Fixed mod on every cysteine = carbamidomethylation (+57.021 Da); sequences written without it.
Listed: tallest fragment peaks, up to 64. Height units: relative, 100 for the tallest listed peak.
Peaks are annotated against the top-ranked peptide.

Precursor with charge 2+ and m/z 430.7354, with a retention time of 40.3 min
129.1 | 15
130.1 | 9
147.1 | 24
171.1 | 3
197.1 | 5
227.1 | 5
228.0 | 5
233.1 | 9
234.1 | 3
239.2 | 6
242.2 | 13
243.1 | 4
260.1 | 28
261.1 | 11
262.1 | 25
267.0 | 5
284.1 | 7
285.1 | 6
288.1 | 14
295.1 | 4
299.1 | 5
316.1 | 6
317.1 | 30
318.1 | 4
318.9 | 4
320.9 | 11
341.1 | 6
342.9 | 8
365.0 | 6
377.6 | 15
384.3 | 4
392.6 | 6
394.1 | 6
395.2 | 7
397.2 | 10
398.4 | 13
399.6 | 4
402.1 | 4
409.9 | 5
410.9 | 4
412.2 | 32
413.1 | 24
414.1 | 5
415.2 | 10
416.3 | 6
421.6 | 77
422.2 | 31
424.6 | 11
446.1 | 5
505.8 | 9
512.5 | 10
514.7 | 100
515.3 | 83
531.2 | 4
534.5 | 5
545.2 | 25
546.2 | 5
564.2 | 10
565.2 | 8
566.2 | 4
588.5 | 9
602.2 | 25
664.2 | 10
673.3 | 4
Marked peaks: [(147.1, "y1+"), (515.3, "b4+"), (129.1, "y1-H2O+"), (397.2, "b3-NH3+"), (421.6, "precursor-H2O++")]
Potential peptides:
  WQVTQAK (low)
Neutral mass: 859.456 Da

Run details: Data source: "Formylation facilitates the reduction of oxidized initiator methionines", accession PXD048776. Source species: Escherichia coli. In vitro reduction of oxidized formylated substrate by MsrA or MsrB; peptides analysed on a 30 cm C18 nanoLC column with an Easy nLC-1200 coupled to an Orbitrap Fusion Lumos, positive mode, data-dependent acquisition with CID ion-trap MS2. Sample details: method: C18 nanoLC, Orbitrap Fusion Lumos, positive mode, DDA CID. The sample was digested using trypsin. The fragmentation method was CID. MS2 resolution: low (0.5 m/z tolerance).